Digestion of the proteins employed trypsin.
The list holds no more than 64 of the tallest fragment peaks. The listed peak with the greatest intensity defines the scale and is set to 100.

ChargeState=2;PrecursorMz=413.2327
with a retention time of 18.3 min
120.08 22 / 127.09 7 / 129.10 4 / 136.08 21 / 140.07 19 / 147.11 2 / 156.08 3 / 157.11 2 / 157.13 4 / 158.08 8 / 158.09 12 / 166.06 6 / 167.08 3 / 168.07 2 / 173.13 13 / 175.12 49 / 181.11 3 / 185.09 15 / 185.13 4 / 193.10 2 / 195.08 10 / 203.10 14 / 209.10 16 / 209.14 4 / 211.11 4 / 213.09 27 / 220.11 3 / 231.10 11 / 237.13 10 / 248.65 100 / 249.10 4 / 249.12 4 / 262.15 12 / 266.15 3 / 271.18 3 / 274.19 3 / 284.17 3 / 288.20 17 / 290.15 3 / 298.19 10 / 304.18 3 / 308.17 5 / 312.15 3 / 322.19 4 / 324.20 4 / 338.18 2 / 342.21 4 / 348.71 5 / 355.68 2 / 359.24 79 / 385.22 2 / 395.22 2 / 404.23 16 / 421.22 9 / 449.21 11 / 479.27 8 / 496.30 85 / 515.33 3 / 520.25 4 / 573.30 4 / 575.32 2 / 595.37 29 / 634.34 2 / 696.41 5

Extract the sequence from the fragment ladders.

The precursor sits at m/z 413.2327 with charge 2+, so the neutral mass is 824.451 Da.

The y ions, taken from the C-terminus, build up from water plus a proton (19.018):
y1 175.12: +156.10 = R
y2 288.20: +113.08 = L/I
y3 359.24: +71.04 = A
y4 496.30: +137.06 = H
y5 595.37: +99.07 = V
y6 696.41: +101.04 = T
Gap between the last y ion and the whole peptide (MH+): 129.05 = E

The spectrum matches ETVHAIR, whose calculated mass is 824.450 Da. The masses do not tell L from I, so that choice is not read from the ladders.

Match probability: 0.99
Ions assigned: 175.12 y1, 288.20 y2, 359.24 y3, 496.30 y4, 248.65 y4^2, 595.37 y5, 298.19 y5^2, 696.41 y6, 348.71 y6^2, 231.10 b2, 157.11 y1-H2O, 158.09 y1-NH3, 271.18 y2-NH3, 342.21 y3-NH3, 479.27 y4-NH3, 213.09 b2-H2O, 312.15 b3-H2O, 449.21 b4-H2O, 520.25 b5-H2O, 203.10 a2, 404.23 prec-H2O^2, 157.13 int AI-CO, 181.11 int HA-CO, 185.13 int AI, 209.10 int HA, 209.14 int VH-CO, 237.13 int VH, 308.17 int VHA, 322.19 int HAI, 338.18 int TVH